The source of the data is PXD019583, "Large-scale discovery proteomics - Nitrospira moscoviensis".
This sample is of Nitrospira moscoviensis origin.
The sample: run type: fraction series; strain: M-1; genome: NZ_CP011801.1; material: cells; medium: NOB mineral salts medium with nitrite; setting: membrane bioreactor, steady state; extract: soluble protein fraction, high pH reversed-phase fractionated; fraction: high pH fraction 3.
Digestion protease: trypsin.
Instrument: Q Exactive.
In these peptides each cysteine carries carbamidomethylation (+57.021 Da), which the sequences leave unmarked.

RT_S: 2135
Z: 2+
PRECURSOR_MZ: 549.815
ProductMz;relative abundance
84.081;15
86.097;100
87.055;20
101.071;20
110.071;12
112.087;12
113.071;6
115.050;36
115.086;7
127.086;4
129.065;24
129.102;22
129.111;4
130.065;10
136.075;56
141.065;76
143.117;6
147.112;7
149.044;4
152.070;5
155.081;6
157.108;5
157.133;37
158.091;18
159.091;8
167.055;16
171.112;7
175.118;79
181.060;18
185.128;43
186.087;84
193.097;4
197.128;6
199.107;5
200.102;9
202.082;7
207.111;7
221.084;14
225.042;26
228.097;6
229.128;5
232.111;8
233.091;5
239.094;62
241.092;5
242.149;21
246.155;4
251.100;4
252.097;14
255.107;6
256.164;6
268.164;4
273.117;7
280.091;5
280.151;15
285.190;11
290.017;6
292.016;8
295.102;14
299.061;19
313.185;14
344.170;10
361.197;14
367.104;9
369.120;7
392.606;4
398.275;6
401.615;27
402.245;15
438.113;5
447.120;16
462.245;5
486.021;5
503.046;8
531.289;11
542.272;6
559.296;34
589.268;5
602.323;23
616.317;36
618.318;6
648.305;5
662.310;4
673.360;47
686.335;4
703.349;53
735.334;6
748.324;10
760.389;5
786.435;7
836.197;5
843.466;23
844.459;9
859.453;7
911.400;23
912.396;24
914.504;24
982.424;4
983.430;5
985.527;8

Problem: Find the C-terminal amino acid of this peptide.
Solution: That is arginine (R).

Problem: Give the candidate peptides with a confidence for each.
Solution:
1. LAAGLAAEGVAR (confident)

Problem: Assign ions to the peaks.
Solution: 175.118 is y1, 246.155 is y2, 402.245 is y4, 531.289 is y5, 602.323 is y6, 673.360 is y7, 786.435 is y8, 843.466 is y9, 914.504 is y10, 985.527 is y11, 185.128 is b2, 256.164 is b3, 313.185 is b4, 157.108 is y1-H2O, 158.091 is y1-NH3, 229.128 is y2-NH3, 157.133 is a2, 285.190 is a4, 200.102 is int(AAG), 242.149 is int(AGL), 86.097 is imm. L/I, 112.087 is imm. R-NH3

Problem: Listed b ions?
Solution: b2, b3 and b4.